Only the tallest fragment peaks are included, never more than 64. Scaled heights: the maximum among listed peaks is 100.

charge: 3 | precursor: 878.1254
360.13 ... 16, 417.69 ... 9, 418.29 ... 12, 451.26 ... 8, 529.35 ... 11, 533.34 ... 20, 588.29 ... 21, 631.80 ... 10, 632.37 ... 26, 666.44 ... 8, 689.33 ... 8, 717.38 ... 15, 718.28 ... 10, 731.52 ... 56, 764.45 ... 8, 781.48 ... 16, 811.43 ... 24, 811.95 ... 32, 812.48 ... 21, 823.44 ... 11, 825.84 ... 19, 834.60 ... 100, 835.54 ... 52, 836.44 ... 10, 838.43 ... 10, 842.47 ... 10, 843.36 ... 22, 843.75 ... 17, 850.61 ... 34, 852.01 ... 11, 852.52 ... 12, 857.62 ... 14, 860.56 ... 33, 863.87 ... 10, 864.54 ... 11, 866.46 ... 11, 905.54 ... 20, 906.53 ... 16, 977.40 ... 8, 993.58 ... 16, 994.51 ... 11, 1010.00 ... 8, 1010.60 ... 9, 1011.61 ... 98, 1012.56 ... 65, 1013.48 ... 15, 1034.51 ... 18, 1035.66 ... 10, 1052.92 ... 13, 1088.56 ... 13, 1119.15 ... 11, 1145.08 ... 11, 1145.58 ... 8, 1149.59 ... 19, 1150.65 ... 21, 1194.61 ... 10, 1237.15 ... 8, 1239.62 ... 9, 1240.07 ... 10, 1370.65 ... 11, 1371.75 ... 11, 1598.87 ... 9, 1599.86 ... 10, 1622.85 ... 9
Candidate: [TMTpro]-VEFTTEPFDLDEAPAHALVAR (confidence 99%)
Modified residues: a TMTpro tag on the N-terminus
Chemical formula: C113[13C]7H183N27[15N]2O37
Monoisotopic mass: 2631.3505 Da
Mass error: +1.5 ppm
Bonds covered: 12 of 20
Residues the ladder does not order: V1-E2, T5-E6, P7-F8, P14-A15, A17-R21
Identified fragments:
- 834.60: y8
- 1011.61: b6
- 1012.56: b6 13C
- 835.54: y8 13C
- 811.43: y15²⁺
- 905.54: y9
- 533.34: b2
- 1149.59: y11
- 1034.51: y10
- 781.48: b4
- 993.58: b6-H2O
- 529.35: y5
- 1370.65: b9
- 994.51: b6-H2O 13C
- 864.54: b5-H2O or b12²⁺
- 1371.75: b9 13C
- 631.80: y12²⁺
- 1599.86: b11 13C
- 1035.66: y10 13C
- 1598.87: b11
- 977.40: y18²⁺
- 666.44: y6
- 689.33: y13²⁺

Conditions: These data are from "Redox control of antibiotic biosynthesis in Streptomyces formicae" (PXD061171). The sample material stems from Streptomyces formicae. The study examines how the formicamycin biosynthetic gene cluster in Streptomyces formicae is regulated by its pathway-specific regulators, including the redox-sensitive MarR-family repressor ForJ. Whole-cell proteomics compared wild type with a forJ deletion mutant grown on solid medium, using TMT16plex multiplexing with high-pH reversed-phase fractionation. Recorded for this sample: material: whole-cell biomass; medium: SFM agar; time: 5 days growth. Proteins were subjected to digestion with trypsin. The fragmentation method was CID, and the measurements were made on Orbitrap Eclipse. Fragments were measured at unit resolution, so match them within 0.5 m/z.